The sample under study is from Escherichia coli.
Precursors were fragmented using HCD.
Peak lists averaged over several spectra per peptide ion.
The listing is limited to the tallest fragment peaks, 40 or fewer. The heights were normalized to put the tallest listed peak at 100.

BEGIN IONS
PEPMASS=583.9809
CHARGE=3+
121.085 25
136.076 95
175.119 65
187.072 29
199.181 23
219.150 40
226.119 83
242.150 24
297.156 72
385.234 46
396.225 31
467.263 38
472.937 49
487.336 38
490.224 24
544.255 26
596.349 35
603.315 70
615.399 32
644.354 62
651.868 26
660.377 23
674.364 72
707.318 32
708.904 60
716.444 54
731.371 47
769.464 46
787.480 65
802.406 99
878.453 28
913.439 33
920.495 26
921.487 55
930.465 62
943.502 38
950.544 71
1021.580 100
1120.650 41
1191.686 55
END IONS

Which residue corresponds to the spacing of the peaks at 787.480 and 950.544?
For a gap of 163.064, the match is tyrosine (Y), with residue mass 163.063.

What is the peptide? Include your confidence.
ADFPQAVAYATQALKR, probability 99%

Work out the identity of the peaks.
175.119: y1; 487.336: y4; 615.399: y5; 716.444: y6; 787.480: y7; 950.544: y8; 1021.580: y9; 1120.650: y10; 1191.686: y11; 596.349: y11^2; 660.377: y12^2; 708.904: y13^2; 472.937: y13^3; 187.072: b2; 769.464: y7-H2O; 467.263: y8-NH3^2; 651.868: y12-NH3^2; 226.119: int. PQ; 242.150: int. AVA; 297.156: int. PQA; 396.225: int. PQAV; 136.076: Y immonium